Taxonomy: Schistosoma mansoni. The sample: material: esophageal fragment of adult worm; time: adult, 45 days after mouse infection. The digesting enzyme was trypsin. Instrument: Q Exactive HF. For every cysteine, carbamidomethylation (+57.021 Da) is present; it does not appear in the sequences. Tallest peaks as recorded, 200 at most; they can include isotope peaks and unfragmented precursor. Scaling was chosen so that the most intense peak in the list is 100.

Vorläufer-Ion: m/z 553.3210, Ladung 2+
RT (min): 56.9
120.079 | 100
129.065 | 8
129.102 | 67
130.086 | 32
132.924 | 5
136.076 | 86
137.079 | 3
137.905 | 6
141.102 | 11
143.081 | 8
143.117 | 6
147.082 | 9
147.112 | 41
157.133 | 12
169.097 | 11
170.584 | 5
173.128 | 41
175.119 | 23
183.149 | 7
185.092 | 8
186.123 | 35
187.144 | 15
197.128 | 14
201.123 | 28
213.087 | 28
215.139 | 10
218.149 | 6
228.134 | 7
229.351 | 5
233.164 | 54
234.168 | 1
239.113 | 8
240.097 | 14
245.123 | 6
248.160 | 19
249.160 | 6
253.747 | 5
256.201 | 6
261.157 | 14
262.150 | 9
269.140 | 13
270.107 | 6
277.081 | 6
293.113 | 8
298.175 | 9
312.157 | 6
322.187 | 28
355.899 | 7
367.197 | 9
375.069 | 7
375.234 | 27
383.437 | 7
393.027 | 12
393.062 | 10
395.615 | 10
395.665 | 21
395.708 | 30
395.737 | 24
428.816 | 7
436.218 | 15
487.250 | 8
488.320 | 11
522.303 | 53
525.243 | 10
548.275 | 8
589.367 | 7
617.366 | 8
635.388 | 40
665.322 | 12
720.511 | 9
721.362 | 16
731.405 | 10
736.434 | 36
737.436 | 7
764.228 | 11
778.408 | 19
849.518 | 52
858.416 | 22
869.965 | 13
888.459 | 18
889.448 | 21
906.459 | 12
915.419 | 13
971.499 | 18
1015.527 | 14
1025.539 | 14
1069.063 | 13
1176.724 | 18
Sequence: QQLTLFLSR
Estimated probability: 99%
Molecular formula: C50H84N14O14; Error: -1.5 ppm; Explained intensity: 25%; Protein: TIP120 domain-containing protein (A0A5K4FDT4); Location: 874-882; Precursor neutral mass: 1104.627 Da; Stretches of unproven order: none
Fragment matches:
Imm-F 120.08
y4 522.30
y7 849.52
y5 635.39
y6 736.43
y3 375.23
y1 175.12
b2-17 240.10
b6 731.41
y2 262.15
b2-18 239.11
y6 isotope 737.44
y2-17 245.12